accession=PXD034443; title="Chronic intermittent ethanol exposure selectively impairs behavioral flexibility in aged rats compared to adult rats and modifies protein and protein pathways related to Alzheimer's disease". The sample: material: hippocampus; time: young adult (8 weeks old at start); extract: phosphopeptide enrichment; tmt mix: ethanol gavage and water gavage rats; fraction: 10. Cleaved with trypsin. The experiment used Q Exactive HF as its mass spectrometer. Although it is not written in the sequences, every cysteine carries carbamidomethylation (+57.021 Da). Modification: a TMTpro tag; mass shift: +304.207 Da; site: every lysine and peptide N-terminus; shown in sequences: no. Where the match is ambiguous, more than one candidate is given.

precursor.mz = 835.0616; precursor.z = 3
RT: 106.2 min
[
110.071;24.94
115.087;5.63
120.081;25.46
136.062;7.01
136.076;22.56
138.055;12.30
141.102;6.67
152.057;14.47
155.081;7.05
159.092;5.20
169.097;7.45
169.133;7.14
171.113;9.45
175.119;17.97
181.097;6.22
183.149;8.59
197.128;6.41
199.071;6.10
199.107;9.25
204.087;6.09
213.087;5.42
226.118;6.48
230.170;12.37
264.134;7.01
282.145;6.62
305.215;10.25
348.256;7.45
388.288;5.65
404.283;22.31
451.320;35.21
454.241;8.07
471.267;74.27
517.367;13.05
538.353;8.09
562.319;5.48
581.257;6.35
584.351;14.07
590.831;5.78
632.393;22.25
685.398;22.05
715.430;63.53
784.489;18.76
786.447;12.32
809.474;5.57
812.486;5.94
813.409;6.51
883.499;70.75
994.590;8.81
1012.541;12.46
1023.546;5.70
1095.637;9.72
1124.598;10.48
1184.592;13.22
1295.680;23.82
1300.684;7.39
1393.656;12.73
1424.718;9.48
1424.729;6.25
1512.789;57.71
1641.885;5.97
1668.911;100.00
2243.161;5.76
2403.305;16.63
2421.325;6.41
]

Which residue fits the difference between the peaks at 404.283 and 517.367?
The match is leucine or isoleucine (L/I): gap 113.084, residue mass 113.084.

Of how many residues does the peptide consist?
19 residues.

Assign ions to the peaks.
175.119: y1; 305.215: whole tag; 404.283: b1; 454.241: y4-NH3; 471.267: y4; 517.367: b2; 584.351: y5; 632.393: b3; 685.398: y6; 715.430: b4-H3PO4; 786.447: y7; 812.486: b5-H3PO4; 813.409: b4; 883.499: y8; 1012.541: y9; 1023.546: b6; 1184.592: y11; 1393.656: b10-H3PO4

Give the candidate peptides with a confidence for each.
1. VLDT(ph)PLS(ph)EGDEPTTLPAQR (confidence 99%)

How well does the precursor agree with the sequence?
Theoretical m/z 835.0612; mass error +0.5 ppm.

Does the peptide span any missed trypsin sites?
Count: 0.

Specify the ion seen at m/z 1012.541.
Ion y9 is the peak at m/z 1012.541: the last 9 residues (EPTTLPAQR), charge 1+.

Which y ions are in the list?
y1, y4, y5, y6, y7, y8, y9 and y11.